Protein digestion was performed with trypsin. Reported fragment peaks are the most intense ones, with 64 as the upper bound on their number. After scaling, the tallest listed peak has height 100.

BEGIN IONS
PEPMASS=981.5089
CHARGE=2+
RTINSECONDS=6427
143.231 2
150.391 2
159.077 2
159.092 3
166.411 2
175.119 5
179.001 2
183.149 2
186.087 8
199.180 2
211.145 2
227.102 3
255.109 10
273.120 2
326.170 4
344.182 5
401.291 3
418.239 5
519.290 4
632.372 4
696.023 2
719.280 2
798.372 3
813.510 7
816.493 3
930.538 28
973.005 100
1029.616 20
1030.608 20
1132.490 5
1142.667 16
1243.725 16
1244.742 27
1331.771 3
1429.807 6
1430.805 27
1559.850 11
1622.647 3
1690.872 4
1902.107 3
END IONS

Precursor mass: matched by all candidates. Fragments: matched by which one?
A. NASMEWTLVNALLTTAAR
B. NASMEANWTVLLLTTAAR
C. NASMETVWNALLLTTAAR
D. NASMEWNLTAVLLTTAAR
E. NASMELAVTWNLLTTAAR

A, NASMEWTLVNALLTTAAR. Matched b and y ion counts: 13 for A, 8 for B, 7 for C, 9 for D and 7 for E.

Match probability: 99%
Peak labels: 159.077 -> int(AS), 159.092 -> immonium W, 175.119 -> y1, 186.087 -> b2, 255.109 -> b3-H2O, 273.120 -> b3, 418.239 -> y4, 519.290 -> y5, 632.372 -> y6, 719.280 -> b6, 816.493 -> y8, 930.538 -> y9, 973.005 -> p-NH3++, 1029.616 -> y10, 1142.667 -> y11, 1243.725 -> y12, 1429.807 -> y13